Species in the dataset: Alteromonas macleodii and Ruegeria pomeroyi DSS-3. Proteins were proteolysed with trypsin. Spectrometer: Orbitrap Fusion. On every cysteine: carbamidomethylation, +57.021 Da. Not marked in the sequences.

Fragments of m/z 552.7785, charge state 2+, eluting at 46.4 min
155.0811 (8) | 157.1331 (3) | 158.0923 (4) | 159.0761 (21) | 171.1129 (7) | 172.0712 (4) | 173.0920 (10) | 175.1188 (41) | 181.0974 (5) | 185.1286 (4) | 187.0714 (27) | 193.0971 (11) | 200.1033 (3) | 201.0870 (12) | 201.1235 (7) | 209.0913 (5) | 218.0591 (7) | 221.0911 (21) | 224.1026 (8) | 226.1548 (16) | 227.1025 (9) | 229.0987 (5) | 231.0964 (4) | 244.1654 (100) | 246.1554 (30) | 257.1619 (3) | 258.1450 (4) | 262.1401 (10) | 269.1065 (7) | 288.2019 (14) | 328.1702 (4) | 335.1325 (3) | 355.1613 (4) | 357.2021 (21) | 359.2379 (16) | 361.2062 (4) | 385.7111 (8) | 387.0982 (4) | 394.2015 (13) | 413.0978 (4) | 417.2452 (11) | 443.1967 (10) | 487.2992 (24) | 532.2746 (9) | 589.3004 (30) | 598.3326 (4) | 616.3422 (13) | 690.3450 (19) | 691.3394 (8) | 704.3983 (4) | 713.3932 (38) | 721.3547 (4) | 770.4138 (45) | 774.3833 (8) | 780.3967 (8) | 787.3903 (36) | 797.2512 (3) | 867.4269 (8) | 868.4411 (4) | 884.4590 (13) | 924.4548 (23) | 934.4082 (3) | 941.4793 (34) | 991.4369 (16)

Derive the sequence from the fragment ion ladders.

A neutral mass of 1103.542 Da follows from the precursor at m/z 552.7785 with charge 2+.

In the y series, reading runs from the C-terminus and begins at water plus a proton (19.018):
y1 175.1188: +156.1010 = R
y2 246.1554: +71.0366 = A
y3 359.2379: +113.0825 = L/I
y4 487.2992: +128.0613 = Q
y5 616.3422: +129.0430 = E
y6 713.3932: +97.0510 = P
y7 770.4138: +57.0206 = G
y8 884.4590: +114.0452 = N
y9 941.4793: +57.0203 = G
What remains between the final y ion and the whole peptide (MH+)? 163.07 = Y

b series, read from the N-terminus, beginning at a proton (1.007):
b2 221.0911: +220.0838 = a gap that fits G + Y (order open)
b3 335.1325: +114.0414 = N

Match: YGNGPEQIAR, calculated mass 1103.536 Da. The steps do not tell L from I, so the letters chosen there are not shown by the ladders.

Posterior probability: 90%
Fragment matches:
ion	m/z
int(GP)	155.08
int(IA-CO)	157.13
y1-NH3	158.09
int(GN)	172.07
y1	175.12
int(IA)	185.13
a2	193.10
int(PE-H2O)	209.09
b2	221.09
int(PE)	227.10
y2	246.16
b3	335.13
int(PEQ)	355.16
y6^2	357.20
y3	359.24
y7^2	385.71
y4	487.30
y5-H2O	598.33
y5	616.34
y6	713.39
y7	770.41
y8-NH3	867.43
y8	884.46
y9-NH3	924.45
y9	941.48
Another precursor seems to contribute: GEEPSADEIR/2 at m/z 551.76, with b2 187.07, y2 288.20, y3 417.25, y4 532.27, y6 690.35, y7 787.39